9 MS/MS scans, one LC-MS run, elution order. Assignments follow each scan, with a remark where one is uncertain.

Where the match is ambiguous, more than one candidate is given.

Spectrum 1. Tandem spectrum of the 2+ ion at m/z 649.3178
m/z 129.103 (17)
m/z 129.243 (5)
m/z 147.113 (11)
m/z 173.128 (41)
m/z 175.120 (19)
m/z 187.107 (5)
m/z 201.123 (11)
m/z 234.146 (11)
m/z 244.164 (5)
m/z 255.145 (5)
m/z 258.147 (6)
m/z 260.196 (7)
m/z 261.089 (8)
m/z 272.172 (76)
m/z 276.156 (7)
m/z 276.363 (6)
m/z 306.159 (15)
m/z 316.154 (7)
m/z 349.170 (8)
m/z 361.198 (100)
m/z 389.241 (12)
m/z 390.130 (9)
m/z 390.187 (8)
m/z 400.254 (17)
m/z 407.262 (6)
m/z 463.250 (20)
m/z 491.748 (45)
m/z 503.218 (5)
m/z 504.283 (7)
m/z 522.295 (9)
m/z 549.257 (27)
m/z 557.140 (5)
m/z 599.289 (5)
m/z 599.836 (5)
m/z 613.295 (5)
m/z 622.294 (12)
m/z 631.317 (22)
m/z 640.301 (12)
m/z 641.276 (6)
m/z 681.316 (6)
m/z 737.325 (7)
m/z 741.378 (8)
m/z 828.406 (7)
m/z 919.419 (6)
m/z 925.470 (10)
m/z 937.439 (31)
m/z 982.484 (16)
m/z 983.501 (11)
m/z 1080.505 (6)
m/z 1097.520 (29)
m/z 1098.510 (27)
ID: unidentified

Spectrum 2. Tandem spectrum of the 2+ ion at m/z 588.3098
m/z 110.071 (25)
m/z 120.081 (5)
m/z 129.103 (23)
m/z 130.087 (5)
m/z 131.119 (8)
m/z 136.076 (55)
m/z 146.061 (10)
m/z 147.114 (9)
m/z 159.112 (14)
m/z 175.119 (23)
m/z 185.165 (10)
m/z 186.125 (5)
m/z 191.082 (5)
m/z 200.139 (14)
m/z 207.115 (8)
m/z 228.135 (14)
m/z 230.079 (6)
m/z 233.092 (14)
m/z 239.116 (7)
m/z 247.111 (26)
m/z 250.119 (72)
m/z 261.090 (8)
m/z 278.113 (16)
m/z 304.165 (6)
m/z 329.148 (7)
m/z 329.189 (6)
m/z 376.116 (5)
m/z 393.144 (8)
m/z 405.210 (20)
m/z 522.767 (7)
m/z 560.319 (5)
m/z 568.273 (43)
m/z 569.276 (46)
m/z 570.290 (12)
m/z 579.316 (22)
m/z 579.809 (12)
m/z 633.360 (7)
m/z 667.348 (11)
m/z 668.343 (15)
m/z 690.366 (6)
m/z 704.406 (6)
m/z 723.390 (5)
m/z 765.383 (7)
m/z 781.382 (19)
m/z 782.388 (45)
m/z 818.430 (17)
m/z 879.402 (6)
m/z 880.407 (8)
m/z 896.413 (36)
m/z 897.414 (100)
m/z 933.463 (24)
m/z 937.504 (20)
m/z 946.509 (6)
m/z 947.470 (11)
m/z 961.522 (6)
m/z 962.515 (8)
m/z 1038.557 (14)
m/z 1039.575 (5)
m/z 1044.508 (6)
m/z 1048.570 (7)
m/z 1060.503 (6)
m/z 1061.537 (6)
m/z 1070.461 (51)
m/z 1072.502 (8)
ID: HTTILSYGQR (35%); alternatively other (65%)
Matched peaks: 110.071 -> Imm-H, 136.076 -> Imm-Y, 175.119 -> y1, 239.116 -> b2, 579.316 -> precursor-H2O 2+, 579.809 -> precursor-NH3 2+, 723.390 -> y6, 937.504 -> y8, 1038.557 -> y9
Likely co-fragmented peptide: NYDNVYTER, 2+, precursor 587.26. Ions: 278.113 -> b2, 304.165 -> y2, 393.144 -> b3, 405.210 -> y3, 568.273 -> y4, 781.382 -> y6, 896.413 -> y7

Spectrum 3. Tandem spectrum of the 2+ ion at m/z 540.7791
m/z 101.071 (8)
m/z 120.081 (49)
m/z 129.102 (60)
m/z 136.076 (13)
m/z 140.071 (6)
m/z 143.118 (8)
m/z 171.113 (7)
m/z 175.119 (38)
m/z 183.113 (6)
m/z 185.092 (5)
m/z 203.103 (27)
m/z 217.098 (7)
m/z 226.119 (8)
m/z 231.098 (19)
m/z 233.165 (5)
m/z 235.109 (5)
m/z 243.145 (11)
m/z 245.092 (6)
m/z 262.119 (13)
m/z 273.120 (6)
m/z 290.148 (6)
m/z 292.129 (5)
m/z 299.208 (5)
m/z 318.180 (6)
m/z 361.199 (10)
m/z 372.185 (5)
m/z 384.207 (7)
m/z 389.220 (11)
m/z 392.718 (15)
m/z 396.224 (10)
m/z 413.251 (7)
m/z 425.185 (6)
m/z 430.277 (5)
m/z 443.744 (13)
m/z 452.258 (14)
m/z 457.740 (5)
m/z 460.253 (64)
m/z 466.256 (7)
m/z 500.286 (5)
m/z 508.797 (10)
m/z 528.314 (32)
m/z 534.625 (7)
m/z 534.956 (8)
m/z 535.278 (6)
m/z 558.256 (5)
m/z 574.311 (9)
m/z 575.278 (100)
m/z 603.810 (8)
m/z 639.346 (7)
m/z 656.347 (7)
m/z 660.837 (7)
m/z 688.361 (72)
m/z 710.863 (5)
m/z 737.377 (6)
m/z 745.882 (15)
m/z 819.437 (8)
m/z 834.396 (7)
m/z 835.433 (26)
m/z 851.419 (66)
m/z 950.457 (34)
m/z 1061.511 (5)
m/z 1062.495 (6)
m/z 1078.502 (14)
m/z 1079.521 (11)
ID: FNYQPLNGK (50%); alternatively other (50%)
Matched peaks: 101.071 -> Imm-Q, 120.081 -> Imm-F, 129.102 -> y1-H2O, 136.076 -> Imm-Y, 245.092 -> b2-NH3, 262.119 -> b2, 318.180 -> y3, 425.185 -> b3, 528.314 -> y5, 639.346 -> y6-NH3, 819.437 -> y7
Likely co-fragmented peptide: KAVNKQDFLDAVDR, 3+, precursor 540.29. Ions: 175.119 -> y1, 290.148 -> y2, 299.208 -> b3, 413.251 -> b4, 460.253 -> y4, 575.278 -> y5, 688.361 -> y6, 835.433 -> y7, 950.457 -> y8

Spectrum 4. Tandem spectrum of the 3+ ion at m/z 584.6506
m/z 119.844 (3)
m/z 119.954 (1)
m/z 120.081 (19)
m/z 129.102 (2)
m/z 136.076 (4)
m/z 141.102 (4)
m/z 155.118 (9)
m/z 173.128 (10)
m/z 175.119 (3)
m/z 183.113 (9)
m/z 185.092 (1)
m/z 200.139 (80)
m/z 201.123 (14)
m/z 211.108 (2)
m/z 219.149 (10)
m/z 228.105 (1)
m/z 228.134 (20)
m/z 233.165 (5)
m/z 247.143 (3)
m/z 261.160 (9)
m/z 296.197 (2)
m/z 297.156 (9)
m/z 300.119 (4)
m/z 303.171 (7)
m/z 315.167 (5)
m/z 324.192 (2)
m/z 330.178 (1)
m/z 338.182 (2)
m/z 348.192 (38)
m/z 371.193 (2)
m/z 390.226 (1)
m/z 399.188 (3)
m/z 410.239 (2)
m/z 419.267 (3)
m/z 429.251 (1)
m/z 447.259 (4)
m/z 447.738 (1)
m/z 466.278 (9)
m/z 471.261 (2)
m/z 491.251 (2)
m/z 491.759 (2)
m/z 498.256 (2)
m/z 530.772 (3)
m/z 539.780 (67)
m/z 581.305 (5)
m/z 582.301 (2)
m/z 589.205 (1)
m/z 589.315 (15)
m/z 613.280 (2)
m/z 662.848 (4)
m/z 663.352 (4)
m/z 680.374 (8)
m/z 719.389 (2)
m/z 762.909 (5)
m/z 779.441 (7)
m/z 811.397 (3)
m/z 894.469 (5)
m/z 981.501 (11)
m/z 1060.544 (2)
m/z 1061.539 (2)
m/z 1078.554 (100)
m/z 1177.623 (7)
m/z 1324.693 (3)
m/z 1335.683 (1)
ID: none found

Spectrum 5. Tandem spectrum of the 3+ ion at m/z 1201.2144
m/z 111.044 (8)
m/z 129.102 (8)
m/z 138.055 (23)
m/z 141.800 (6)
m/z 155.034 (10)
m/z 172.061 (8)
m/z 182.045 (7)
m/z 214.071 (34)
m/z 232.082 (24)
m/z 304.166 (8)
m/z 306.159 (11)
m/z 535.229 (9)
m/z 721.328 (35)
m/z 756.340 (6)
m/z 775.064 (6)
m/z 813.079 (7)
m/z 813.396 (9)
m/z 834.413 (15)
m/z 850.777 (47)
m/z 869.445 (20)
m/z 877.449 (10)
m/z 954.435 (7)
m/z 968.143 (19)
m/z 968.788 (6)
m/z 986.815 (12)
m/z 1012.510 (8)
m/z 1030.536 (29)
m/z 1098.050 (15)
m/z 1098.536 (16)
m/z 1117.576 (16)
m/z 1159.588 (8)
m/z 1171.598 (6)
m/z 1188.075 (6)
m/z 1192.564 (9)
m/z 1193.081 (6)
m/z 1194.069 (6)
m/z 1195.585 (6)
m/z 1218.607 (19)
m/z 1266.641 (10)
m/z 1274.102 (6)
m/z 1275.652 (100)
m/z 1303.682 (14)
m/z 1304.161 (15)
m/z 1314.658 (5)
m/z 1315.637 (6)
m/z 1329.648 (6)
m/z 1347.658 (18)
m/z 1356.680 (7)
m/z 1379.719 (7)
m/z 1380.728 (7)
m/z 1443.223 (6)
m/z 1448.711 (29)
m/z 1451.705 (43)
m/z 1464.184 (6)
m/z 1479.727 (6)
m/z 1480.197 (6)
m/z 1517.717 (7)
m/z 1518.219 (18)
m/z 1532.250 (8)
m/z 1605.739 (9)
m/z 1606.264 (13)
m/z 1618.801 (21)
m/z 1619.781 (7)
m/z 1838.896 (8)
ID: no confident match

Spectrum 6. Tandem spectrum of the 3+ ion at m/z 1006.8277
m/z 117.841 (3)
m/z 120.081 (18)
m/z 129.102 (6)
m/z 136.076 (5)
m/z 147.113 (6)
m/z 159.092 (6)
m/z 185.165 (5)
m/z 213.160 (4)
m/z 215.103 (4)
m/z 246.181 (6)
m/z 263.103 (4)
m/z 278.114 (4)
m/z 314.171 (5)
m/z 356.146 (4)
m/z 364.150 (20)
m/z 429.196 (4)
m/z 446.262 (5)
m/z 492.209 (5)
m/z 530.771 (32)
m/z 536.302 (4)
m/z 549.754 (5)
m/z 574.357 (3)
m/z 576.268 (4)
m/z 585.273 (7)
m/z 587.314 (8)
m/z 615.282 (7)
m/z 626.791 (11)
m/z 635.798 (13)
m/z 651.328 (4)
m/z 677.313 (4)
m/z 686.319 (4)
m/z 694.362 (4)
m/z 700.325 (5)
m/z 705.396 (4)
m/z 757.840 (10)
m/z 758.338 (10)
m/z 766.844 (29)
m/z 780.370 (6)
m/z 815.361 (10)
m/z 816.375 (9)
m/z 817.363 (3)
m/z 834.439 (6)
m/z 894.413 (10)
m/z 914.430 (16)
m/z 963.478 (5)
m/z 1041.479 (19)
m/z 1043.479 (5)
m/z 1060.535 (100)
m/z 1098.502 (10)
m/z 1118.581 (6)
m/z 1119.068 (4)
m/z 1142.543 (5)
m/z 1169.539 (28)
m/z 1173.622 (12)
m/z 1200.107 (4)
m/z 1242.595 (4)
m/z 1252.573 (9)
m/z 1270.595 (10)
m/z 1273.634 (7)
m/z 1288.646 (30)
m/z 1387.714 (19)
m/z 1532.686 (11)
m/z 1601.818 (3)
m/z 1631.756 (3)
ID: unknown

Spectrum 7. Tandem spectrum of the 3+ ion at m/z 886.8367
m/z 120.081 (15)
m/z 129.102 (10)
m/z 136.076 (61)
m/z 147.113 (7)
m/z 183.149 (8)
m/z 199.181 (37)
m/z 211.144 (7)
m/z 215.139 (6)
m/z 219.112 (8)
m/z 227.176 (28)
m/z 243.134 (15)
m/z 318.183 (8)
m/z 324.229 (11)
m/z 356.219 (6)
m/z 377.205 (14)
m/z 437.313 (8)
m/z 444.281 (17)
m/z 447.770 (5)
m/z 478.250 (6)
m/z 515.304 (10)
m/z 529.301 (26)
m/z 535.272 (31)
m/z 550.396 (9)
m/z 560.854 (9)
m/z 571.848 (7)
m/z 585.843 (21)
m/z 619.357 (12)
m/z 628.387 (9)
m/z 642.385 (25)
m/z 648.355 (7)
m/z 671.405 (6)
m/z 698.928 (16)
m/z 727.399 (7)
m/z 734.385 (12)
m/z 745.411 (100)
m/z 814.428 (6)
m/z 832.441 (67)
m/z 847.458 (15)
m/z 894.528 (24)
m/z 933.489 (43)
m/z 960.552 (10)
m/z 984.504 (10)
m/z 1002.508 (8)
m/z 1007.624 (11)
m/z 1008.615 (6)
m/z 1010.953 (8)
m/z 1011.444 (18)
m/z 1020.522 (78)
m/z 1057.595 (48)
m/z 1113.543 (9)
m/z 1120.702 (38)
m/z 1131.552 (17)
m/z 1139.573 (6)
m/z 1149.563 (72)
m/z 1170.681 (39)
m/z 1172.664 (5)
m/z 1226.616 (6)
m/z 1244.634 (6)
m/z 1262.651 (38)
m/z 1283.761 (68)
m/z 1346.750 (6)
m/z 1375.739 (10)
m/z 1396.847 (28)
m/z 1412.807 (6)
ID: no reliable match

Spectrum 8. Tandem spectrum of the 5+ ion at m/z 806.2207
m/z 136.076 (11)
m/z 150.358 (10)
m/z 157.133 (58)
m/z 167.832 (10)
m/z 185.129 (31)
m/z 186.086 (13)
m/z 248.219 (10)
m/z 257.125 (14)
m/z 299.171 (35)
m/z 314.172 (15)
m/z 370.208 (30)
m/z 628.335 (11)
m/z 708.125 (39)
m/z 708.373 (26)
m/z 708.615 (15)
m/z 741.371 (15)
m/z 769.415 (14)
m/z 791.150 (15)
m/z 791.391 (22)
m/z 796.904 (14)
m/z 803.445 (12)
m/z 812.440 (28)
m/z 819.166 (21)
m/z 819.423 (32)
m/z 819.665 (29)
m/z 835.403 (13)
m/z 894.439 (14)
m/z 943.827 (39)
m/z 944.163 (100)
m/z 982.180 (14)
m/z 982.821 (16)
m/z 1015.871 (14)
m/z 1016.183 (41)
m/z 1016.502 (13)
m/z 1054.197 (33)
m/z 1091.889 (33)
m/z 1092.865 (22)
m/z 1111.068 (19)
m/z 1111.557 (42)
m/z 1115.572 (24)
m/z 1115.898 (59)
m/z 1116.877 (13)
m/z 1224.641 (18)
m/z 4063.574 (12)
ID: no peptide assigned

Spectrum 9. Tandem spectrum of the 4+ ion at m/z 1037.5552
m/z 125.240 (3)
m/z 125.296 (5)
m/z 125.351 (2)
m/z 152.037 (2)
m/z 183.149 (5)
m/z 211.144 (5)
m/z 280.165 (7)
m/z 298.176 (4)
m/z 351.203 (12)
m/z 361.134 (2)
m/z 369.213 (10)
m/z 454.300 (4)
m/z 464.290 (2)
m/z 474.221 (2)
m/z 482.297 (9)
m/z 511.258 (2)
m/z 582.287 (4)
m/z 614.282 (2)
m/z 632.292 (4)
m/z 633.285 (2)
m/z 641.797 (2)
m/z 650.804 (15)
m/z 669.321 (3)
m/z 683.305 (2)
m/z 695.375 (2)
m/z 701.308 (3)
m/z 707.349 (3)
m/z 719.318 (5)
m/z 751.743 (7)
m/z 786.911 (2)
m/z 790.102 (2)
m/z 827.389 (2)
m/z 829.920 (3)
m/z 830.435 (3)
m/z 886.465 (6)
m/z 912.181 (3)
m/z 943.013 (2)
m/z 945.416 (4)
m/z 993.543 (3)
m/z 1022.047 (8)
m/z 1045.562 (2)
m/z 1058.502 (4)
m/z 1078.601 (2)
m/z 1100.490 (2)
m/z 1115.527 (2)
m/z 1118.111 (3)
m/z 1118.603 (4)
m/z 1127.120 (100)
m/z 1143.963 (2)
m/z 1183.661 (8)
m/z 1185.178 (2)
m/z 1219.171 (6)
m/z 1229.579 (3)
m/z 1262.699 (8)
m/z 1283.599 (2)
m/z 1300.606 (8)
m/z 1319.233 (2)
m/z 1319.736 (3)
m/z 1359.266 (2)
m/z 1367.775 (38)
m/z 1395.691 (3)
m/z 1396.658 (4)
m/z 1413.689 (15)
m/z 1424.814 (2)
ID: unknown

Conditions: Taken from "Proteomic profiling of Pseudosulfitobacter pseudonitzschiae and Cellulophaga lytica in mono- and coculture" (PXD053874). Organisms in this study: Cellulophaga lytica and Pseudosulfitobacter pseudonitzschiae. Recorded for this sample: material: cells from agar colonies; medium: RMAR agar (1.2% agar). Digestion: trypsin. How were the spectra acquired? On Orbitrap Exploris 480, using HCD.